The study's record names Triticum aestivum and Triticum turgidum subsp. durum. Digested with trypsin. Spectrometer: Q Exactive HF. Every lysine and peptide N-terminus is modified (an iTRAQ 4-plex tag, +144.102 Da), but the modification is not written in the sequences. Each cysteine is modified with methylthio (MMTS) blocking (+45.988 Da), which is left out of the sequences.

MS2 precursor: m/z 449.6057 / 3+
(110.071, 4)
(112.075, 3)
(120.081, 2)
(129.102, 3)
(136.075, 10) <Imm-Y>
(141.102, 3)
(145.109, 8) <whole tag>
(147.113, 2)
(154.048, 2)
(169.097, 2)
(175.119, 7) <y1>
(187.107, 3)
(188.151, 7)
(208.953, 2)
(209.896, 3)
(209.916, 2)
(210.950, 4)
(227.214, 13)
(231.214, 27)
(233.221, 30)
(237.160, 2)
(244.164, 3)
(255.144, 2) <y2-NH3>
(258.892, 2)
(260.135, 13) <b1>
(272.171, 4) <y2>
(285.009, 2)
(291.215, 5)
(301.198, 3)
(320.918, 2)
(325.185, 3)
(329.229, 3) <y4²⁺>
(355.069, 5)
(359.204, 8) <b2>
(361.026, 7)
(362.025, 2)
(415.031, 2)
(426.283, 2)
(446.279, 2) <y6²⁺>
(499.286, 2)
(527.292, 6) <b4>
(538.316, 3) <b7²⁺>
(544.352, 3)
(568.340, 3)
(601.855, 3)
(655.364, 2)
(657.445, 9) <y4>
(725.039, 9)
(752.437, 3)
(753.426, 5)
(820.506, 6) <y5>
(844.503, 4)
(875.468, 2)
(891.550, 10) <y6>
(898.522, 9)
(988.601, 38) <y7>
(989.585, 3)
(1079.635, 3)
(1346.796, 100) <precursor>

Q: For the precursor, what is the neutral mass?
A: The value is 1345.795 Da, the product of (m/z − 1.00728) and 3.

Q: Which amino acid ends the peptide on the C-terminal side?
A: The residue is arginine (R).

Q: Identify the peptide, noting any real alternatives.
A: DVPAYLKPR - high

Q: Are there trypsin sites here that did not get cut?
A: Zero missed sites.

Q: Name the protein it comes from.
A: Uncharacterized protein (TRITD_6Av1G058500, A0A9R0XXJ4, Triticum turgidum), residues 17 to 25; the same sequence is also encoded elsewhere (other genes: 1).

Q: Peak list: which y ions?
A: y1, y2, y4, y5, y6 and y7.